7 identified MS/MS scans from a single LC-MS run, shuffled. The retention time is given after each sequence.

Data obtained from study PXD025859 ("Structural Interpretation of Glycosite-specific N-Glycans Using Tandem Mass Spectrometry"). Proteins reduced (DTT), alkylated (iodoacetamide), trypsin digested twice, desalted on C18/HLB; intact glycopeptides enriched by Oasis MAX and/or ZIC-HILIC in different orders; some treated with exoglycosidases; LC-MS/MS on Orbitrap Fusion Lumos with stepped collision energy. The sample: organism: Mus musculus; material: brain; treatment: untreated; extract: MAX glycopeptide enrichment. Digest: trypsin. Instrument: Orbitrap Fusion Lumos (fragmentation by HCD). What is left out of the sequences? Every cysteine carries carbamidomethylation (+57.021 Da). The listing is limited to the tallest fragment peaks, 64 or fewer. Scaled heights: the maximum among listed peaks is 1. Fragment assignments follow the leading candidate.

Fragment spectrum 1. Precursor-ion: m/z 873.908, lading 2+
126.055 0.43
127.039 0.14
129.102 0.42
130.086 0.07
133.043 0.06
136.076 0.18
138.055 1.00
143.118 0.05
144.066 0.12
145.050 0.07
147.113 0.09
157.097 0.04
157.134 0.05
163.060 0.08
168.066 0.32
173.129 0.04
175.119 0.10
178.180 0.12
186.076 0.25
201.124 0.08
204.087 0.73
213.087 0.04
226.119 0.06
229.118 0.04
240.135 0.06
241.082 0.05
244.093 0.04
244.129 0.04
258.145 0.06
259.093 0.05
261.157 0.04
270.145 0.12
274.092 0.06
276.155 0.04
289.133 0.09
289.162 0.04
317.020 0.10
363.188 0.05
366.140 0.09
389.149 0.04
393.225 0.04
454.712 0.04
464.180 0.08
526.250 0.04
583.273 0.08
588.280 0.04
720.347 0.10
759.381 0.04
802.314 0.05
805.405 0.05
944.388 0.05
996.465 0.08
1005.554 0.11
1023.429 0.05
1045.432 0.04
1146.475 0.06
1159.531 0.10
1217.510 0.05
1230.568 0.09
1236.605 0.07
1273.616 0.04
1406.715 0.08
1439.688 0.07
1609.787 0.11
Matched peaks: 129.102 -> y1-H2O, 130.086 -> y1-NH3, 133.043 -> immonium C(cam), 136.076 -> immonium Y, 147.113 -> y1, 201.124 -> a2, 229.118 -> b2, 258.145 -> y2-H2O, 276.155 -> y2, 363.188 -> y3, 389.149 -> b3, 526.250 -> y4, 583.273 -> y5, 588.280 -> b5, 996.465 -> y9, 1159.531 -> y10, 1230.568 -> y11
Shortlist: {"VECKAYGENIGYSEK": 0.99}
tR = 40.1 min

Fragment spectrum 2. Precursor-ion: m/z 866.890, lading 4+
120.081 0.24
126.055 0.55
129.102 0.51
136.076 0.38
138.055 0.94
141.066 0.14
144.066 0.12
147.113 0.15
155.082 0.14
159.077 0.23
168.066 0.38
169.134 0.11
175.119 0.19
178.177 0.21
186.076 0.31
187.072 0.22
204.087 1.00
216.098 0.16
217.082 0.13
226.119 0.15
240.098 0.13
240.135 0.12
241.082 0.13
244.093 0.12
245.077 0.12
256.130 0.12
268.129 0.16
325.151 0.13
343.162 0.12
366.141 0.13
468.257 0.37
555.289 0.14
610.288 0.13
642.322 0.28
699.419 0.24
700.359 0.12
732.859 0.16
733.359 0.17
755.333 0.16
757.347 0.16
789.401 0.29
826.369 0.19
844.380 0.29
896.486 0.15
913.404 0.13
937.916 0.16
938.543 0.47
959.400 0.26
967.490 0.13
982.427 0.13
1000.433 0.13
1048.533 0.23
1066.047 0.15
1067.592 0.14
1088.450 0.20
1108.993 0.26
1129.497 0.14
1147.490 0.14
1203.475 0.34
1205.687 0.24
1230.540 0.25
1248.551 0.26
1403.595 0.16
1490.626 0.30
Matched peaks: 120.081 -> immonium F, 129.102 -> y1-H2O, 147.113 -> y1, 159.077 -> a2, 187.072 -> b2, 216.098 -> a3, 226.119 -> y4-NH3++, 244.093 -> b3, 256.130 -> internal-TPG, 343.162 -> internal-PGTS, 468.257 -> y4, 555.289 -> y5, 642.322 -> y6, 755.333 -> b8, 757.347 -> y7, 826.369 -> b9, 844.380 -> y8, 913.404 -> b10, 937.916 -> y18++, 959.400 -> y9, 982.427 -> b11-H2O, 1000.433 -> b11, 1088.450 -> y10, 1108.993 -> y22++, 1129.497 -> b12-H2O, 1203.475 -> y11, 1230.540 -> b13-H2O, 1248.551 -> b13, 1403.595 -> y13, 1490.626 -> y14
Shortlist: {"GEGSSSLHASSFTPGTSPTSVSSLDEDSDSSPSHK": 0.99}
tR = 52.1 min

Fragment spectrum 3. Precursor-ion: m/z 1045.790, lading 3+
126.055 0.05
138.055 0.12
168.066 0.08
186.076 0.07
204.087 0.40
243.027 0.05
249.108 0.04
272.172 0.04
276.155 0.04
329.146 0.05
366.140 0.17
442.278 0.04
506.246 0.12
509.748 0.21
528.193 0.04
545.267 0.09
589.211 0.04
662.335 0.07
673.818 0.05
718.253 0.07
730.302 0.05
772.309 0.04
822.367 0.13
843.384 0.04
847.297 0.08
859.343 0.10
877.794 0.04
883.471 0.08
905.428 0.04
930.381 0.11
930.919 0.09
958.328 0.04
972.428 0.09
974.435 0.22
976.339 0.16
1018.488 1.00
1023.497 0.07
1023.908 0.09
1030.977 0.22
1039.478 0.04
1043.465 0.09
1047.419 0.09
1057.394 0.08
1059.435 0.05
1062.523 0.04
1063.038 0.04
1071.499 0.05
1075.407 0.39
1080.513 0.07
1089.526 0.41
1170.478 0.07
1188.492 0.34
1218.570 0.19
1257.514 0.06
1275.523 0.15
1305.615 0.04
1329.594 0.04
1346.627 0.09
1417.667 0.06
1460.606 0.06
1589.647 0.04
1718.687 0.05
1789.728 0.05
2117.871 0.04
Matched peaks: 276.155 -> y2, 329.146 -> internal-EAQ, 506.246 -> y4, 509.748 -> y9++, 545.267 -> y10++, 589.211 -> b6, 662.335 -> y6, 673.818 -> y12++, 718.253 -> b7, 822.367 -> y7, 847.297 -> b8, 930.919 -> y17++, 958.328 -> b9-H2O, 974.435 -> y18++, 976.339 -> b9, 1018.488 -> y9, 1030.977 -> y19++, 1047.419 -> a10, 1057.394 -> b10-H2O, 1075.407 -> b10, 1080.513 -> y20++, 1089.526 -> y10, 1170.478 -> b11-H2O, 1188.492 -> b11, 1218.570 -> y11, 1257.514 -> b12-H2O, 1275.523 -> b12, 1329.594 -> y12-NH3, 1346.627 -> y12, 1417.667 -> y13, 1460.606 -> b14, 1589.647 -> b15, 1718.687 -> b16, 1789.728 -> b17, 2117.871 -> b20
Shortlist: {"GGSEEEEEEVLSGQEEAQEAPVCGVTEEK": 0.99}
tR = 64.5 min

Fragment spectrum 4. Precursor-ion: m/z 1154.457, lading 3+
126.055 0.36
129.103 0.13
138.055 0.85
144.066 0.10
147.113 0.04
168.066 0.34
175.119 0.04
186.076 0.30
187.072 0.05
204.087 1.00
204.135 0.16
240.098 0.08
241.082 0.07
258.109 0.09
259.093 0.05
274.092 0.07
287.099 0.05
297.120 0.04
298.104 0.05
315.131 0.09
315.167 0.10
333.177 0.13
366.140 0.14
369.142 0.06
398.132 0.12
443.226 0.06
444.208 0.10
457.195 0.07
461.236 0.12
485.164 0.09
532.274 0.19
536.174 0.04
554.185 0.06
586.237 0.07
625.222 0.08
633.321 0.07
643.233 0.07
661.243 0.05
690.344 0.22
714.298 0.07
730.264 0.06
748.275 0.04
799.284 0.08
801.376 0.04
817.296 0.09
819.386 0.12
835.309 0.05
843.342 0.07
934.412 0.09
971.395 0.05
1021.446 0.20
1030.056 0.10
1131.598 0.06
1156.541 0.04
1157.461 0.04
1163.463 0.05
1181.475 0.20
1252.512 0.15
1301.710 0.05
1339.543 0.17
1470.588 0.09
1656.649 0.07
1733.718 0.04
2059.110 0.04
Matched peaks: 129.103 -> y1-H2O, 147.113 -> y1, 187.072 -> b2, 204.135 -> y2, 287.099 -> internal-GGGD, 297.120 -> internal-EQG-H2O, 315.131 -> internal-EQG, 315.167 -> y3-H2O, 333.177 -> y3, 398.132 -> b5-H2O, 443.226 -> y4-H2O, 444.208 -> y4-NH3, 457.195 -> internal-PTEE, 461.236 -> y4, 485.164 -> b6-H2O, 532.274 -> y5, 586.237 -> internal-PTEEE, 633.321 -> y6, 643.233 -> b8-H2O, 661.243 -> b8, 690.344 -> y7, 714.298 -> internal-PTEEEQ, 730.264 -> b9-H2O, 748.275 -> b9, 801.376 -> y8-H2O, 817.296 -> b10-H2O, 819.386 -> y8, 835.309 -> b10, 934.412 -> y9, 1021.446 -> y10, 1163.463 -> y11-H2O, 1181.475 -> y11, 1252.512 -> y12, 1339.543 -> y13, 1470.588 -> y14, 1656.649 -> y16
Shortlist: {"EGGGDSSASSPTEEEQEQGEMSACSDEGTAQEGK": 0.99}
tR = 44.7 min

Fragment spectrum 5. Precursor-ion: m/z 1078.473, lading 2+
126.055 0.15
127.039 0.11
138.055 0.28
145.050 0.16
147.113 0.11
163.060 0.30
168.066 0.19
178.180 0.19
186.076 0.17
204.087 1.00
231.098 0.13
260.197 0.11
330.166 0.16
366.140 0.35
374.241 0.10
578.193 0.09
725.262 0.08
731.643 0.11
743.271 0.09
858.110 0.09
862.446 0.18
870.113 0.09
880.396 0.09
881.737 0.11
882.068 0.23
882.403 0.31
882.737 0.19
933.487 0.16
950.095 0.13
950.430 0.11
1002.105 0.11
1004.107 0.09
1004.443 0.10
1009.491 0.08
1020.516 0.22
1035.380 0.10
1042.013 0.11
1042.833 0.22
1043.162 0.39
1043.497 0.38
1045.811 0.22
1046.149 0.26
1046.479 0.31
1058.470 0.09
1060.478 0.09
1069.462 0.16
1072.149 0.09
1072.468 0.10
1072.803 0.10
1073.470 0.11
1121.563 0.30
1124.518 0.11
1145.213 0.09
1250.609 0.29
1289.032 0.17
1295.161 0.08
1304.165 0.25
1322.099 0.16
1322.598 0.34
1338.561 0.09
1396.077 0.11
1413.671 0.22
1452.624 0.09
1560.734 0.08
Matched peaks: 147.113 -> y1, 260.197 -> y2, 374.241 -> y3, 578.193 -> b5-H2O, 725.262 -> b6-H2O, 743.271 -> b6, 862.446 -> y7, 933.487 -> y8, 1020.516 -> y9, 1035.380 -> b8, 1069.462 -> precursor-H2O++, 1121.563 -> y10, 1250.609 -> y11, 1413.671 -> y12, 1560.734 -> y13
Shortlist: {"EYGMDFYETSACTNLNIK": 0.99}
tR = 75.5 min

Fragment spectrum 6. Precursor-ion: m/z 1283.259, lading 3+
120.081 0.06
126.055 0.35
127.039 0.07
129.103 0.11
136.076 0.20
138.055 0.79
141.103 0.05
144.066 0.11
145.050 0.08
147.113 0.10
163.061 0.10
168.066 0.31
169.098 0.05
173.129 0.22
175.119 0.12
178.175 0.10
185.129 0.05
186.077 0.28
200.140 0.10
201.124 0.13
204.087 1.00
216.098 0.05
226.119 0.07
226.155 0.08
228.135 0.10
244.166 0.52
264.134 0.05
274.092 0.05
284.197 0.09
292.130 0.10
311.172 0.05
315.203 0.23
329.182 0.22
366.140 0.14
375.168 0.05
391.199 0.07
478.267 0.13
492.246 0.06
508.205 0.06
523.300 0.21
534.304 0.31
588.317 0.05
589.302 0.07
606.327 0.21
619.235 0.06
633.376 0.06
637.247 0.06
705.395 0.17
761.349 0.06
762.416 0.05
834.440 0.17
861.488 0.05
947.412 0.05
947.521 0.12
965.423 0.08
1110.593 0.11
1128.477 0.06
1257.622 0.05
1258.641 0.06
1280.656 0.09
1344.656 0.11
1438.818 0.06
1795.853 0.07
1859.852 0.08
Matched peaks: 129.103 -> y1-H2O, 136.076 -> immonium Y, 147.113 -> y1, 173.129 -> a2, 201.124 -> b2, 226.155 -> y2-H2O, 244.166 -> y2, 311.172 -> b3-H2O, 315.203 -> y3, 329.182 -> b3, 375.168 -> internal-ICT, 391.199 -> internal-VQY, 478.267 -> y4, 492.246 -> b4, 508.205 -> internal-QYTD, 589.302 -> y5-NH3, 606.327 -> y5, 705.395 -> y6, 761.349 -> b7-H2O, 834.440 -> y7, 947.412 -> b9-H2O, 947.521 -> y8, 965.423 -> b9, 1110.593 -> y9, 1128.477 -> b10, 1257.622 -> y10, 1280.656 -> y11-CH4SO, 1344.656 -> y11, 1795.853 -> y16-CH4SO, 1859.852 -> y16
Shortlist: {"SIQYTDAGEYICTASNTIGQDSQSM(+15.99)YLEVQYAPK": 0.99}
tR = 85.3 min

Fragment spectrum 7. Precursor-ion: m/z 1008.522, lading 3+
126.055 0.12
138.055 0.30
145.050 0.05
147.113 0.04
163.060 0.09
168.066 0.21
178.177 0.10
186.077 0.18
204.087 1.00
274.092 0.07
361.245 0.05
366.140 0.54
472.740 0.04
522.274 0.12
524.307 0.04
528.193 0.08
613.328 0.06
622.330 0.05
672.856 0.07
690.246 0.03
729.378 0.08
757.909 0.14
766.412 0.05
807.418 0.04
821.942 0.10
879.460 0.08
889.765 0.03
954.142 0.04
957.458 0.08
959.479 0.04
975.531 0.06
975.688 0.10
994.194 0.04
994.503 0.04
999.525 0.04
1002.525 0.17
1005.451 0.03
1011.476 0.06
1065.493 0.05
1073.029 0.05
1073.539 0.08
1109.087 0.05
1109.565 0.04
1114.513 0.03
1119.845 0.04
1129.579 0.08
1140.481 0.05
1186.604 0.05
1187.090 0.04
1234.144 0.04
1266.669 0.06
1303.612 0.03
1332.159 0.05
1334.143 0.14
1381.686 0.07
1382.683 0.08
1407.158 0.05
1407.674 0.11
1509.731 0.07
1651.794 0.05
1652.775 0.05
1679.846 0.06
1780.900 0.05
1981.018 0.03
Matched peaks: 147.113 -> y1, 361.245 -> y3, 472.740 -> b8++, 522.274 -> b9++, 524.307 -> y4, 613.328 -> b11-H2O++, 622.330 -> b11++, 672.856 -> b12++, 757.909 -> b14++, 766.412 -> y6, 807.418 -> b7, 821.942 -> b15++, 879.460 -> b16++, 959.479 -> b17++, 1002.525 -> precursor-H2O+++, 1073.029 -> b19++, 1073.539 -> b19++ isotope, 1109.087 -> y19++, 1129.579 -> b20++, 1186.604 -> b21++, 1266.669 -> y10, 1332.159 -> b23++, 1381.686 -> y11, 1382.683 -> b24++, 1509.731 -> y12, 1679.846 -> y14, 1780.900 -> y15, 1981.018 -> y17
Shortlist: {"RPTVESHHVSITGLQDCVQLNQYTLK": 0.99}
tR = 61.0 min